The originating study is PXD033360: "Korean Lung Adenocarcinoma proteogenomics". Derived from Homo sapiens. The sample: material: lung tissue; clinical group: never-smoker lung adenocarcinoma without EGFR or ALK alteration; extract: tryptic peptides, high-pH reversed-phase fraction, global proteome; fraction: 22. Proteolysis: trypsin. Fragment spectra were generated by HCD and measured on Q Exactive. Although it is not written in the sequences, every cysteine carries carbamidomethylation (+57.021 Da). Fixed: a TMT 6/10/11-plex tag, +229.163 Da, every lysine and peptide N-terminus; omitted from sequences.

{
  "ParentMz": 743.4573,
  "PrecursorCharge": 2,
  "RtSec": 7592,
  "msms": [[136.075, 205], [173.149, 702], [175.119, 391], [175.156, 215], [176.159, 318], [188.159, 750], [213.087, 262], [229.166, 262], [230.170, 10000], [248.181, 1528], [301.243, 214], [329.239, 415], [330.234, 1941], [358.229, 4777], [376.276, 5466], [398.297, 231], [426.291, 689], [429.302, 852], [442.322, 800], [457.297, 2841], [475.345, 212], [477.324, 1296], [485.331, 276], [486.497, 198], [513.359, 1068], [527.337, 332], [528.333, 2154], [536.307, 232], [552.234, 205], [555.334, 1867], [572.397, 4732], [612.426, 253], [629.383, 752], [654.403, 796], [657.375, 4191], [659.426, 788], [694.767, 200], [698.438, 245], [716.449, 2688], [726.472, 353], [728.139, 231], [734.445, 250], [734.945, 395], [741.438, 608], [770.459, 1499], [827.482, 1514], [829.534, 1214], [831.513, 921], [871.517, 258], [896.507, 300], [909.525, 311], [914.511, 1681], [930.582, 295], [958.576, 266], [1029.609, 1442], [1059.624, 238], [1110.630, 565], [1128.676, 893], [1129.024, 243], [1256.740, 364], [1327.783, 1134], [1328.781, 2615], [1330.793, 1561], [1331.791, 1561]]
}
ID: QVAELGSPVK
Confidence: 99%
Elemental formula: C61[13C]8H118N14[15N]2O19
Calculated monoisotopic mass: 1484.8968 Da
Precursor mass error: +2.2 ppm
Intensity explained: 68%
Cleavages seen: 9 of 9
Protein: Spondin-1 (SPON1, Q9HCB6)
Location: 258-267
Species: Homo sapiens
Order taken from the database: none
Identified fragments: y1 (376.276), y2 (475.345), y3 (572.397), y4 (659.426), y5 (716.449), y6 (829.534), y7 (958.576), y8 (1029.609), y9 (1128.676), b1 (358.229), b2 (457.297), b3 (528.333), b4 (657.375), b5 (770.459), b6 (827.482), b7 (914.511), b9 (1110.630), y5-H2O (698.438), b7-H2O (896.507), a1 (330.234), a2 (429.302), a4 (629.383), p-H2O(2+) (734.445), p-NH3(2+) (734.945), whole tag (230.170)